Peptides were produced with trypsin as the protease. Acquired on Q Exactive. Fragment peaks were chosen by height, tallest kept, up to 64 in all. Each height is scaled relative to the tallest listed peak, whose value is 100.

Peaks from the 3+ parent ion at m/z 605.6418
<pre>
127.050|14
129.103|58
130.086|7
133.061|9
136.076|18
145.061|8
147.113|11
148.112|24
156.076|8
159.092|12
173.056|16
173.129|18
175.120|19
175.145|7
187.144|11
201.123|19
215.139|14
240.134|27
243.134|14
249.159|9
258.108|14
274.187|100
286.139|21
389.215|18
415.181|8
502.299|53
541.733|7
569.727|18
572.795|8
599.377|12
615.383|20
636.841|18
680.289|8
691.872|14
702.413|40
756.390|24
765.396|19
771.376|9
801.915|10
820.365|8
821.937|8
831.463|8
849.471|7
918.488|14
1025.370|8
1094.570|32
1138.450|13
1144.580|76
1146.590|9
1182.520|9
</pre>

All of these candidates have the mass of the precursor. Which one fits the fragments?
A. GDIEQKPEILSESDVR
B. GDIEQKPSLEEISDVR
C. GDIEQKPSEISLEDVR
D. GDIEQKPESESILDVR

Answer D: GDIEQKPESESILDVR. Matched b and y fragment ions: 13 for A, 12 for B, 13 for C and 17 for D.

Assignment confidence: almost certain
Ions assigned: 145.061 a2; 173.056 b2; 173.129 internal SI-28; 175.120 y1; 201.123 internal SI; 215.139 internal IE-28; 243.134 internal IE; 258.108 internal EQ; 274.187 y2; 286.139 b3; 389.215 y3; 415.181 b4; 502.299 y4; 572.795 y10^2; 615.383 y5; 636.841 y11^2; 691.872 y12-18^2; 702.413 y6; 756.390 y13-18^2; 765.396 y13^2; 771.376 b14^2; 821.937 y14^2; 831.463 y7; 918.488 y8; 1144.580 y10; 1182.520 b11-18